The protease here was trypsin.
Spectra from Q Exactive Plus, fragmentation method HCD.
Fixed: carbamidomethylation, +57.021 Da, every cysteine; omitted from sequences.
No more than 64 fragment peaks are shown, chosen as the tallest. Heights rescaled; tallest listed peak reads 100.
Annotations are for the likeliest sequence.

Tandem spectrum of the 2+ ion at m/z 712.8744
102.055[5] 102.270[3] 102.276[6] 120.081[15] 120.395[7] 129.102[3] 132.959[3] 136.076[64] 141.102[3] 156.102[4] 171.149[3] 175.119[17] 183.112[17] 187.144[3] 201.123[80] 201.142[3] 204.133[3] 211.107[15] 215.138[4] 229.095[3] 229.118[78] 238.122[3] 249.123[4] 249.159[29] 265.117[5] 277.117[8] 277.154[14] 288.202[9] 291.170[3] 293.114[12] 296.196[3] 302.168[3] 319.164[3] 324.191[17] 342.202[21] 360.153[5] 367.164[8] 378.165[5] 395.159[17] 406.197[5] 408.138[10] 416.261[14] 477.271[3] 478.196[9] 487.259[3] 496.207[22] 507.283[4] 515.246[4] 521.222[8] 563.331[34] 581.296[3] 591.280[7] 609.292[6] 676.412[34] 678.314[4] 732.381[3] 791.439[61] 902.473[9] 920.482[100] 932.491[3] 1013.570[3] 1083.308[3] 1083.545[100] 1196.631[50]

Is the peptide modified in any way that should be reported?
No, there is none to report.

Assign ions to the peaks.
102.06: a1, 120.08: imm F, 136.08: imm Y, 175.12: y1, 201.12: a2, 211.11: b2-H2O, 229.12: b2, 249.16: int LY-CO, 265.12: int YE-CO, 277.15: int LY, 288.20: y2, 293.11: int YE, 324.19: b3-H2O, 342.20: b3, 406.20: int LYE, 408.14: int YED, 416.26: y3, 487.26: b4-H2O, 521.22: int LYED, 563.33: y4, 676.41: y5, 791.44: y6, 902.47: y7-H2O, 920.48: y7, 1083.55: y8, 1196.63: y9

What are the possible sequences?
EVLYEDIFQLR
Match probability: 99%

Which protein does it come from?
UBX domain-containing protein (Mp_7g13780, A0AAF6BZA8), residues 108 to 118; the same sequence is also encoded elsewhere (other genes: 1).

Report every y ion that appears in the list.
y1, y2, y3, y4, y5, y6, y7, y8 and y9.